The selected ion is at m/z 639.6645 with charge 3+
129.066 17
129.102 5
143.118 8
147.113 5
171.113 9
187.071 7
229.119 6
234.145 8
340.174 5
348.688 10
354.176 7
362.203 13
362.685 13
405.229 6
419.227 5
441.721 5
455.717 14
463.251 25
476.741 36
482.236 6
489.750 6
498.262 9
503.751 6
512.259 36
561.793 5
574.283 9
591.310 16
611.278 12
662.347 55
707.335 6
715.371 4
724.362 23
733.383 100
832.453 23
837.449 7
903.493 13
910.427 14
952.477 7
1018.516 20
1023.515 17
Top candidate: MNK[Acetyl]QELIDAVAAQTGASK
Confidence: low
Alternatives: [Acetyl]-MNKQELIDAVAAQTGASK (low)
Too few site-determining ions to place the modification firmly.
Taxon: Burkholderia thailandensis; Measured neutral mass: 1915.972 Da
Ion assignments for the leading candidate: 129.066 = internal-GA, 129.102 = y1-H2O, 143.118 = Imm-K(ac), 147.113 = y1, 171.113 = internal-AV, 187.071 = internal-DA, 229.119 = internal-ID, 234.145 = y2, 362.203 = y4, 441.721 = b7-NH3^2, 463.251 = y5, 574.283 = y6-NH3, 591.310 = y6, 662.347 = y7, 715.371 = y8-H2O, 733.383 = y8, 832.453 = y9, 903.493 = y10, 1018.516 = y11

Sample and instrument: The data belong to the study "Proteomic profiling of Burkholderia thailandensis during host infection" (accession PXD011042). Organisms in this study: Homo sapiens and Burkholderia thailandensis. The sample: extract: total lysate (input); fraction: gel band 10. Proteins were subjected to digestion with trypsin. Instrument: Q Exactive.